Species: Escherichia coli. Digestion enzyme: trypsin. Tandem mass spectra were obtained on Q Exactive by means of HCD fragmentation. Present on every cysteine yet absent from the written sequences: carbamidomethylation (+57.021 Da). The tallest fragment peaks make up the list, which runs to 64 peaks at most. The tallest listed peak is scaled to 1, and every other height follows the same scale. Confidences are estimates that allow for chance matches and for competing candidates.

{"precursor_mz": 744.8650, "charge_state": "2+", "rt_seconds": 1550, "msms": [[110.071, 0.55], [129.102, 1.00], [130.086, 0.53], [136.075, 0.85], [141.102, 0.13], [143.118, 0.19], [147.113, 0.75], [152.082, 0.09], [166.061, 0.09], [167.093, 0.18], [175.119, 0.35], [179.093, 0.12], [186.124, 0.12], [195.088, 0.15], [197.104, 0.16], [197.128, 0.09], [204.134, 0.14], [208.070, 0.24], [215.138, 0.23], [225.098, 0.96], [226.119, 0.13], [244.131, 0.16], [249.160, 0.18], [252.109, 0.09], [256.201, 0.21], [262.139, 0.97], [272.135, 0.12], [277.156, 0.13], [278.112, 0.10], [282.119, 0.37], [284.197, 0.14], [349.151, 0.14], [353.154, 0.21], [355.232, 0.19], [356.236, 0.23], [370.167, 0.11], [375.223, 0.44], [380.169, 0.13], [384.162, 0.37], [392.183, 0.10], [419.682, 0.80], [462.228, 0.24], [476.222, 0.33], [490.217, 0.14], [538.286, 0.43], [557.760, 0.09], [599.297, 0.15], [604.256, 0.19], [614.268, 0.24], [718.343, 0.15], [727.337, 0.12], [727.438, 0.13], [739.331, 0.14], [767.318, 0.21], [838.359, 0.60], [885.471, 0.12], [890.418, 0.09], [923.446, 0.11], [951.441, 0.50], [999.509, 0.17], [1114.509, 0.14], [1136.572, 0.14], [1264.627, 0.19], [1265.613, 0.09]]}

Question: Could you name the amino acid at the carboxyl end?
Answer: Lysine (K)

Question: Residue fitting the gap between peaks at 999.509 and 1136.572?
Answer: A gap of 137.063 fits histidine (H), residue mass 137.059.

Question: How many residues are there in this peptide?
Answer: Peptide length = 13 residues.

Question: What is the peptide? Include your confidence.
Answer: SHGAHNYAIYLDK
Assignment confidence: 0.99

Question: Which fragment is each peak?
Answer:
y1: 147.113
y2: 262.139
y3: 375.223
y4: 538.286
y7: 885.471
y8: 999.509
y9: 1136.572
y11: 1264.627
b2: 225.098
b3: 282.119
b4: 353.154
b5: 490.217
b6: 604.256
b7: 767.318
b7^2+: 384.162
b8: 838.359
b8^2+: 419.682
b9: 951.441
b9^2+: 476.222
b10: 1114.509
b10^2+: 557.760
y1-18: 129.102
y1-17: 130.086
y2-18: 244.131
a2: 197.104
a7: 739.331
a9: 923.446
HG-28 internal: 167.093
HG internal: 195.088
IY-28 internal: 249.160
HN internal: 252.109
IY internal: 277.156
NY internal: 278.112
NYA internal: 349.151
GAHN internal: 380.169
YLD internal: 392.183
imm(H): 110.071
imm(Y): 136.075

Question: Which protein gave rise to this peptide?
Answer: L-rhamnose mutarotase (rhaM, Q8X8A2), residues 35 to 47.

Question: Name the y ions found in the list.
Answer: y1, y2, y3, y4, y7, y8, y9 and y11.

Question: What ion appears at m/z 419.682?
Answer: m/z 419.682 is assigned as b8^2+, that is, the first 8 residues (SHGAHNYA), charge 2+.